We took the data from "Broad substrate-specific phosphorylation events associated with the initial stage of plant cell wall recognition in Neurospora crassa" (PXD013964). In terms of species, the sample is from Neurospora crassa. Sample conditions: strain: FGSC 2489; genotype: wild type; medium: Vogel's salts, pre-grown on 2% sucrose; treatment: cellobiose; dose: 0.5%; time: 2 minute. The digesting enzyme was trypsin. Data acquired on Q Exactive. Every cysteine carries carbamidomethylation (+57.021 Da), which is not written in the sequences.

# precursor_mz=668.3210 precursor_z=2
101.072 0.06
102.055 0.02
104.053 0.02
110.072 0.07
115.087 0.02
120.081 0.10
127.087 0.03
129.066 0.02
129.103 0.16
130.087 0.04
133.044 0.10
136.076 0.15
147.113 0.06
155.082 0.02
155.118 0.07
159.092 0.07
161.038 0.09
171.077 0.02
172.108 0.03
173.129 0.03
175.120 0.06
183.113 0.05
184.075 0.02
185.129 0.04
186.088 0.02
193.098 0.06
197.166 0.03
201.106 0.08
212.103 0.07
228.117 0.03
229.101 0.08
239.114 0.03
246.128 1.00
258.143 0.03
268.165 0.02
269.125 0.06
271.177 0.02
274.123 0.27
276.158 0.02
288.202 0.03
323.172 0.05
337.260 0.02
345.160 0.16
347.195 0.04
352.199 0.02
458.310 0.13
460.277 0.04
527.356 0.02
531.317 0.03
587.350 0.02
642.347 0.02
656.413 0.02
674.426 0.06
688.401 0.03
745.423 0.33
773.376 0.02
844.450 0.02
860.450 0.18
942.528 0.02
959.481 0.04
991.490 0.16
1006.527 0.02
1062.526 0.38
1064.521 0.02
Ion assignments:
288.202	y2 +VR[+14.0157]
458.310	y4 +GL
587.350	y5 +E
688.401	y6 +T
745.423	y7 +G
860.450	y8 +D
991.490	y9 +M
1062.526	y10 +A
274.123	b2 +CI
345.160	b3 +A
172.108	y1-NH3
271.177	y2-NH3
133.044	a1
246.128	a2
185.129	internal-IA
102.055	immonium E
104.053	immonium M
Top candidate: CIAMDGTEGLVR[+14.0157]
Reliability: 75%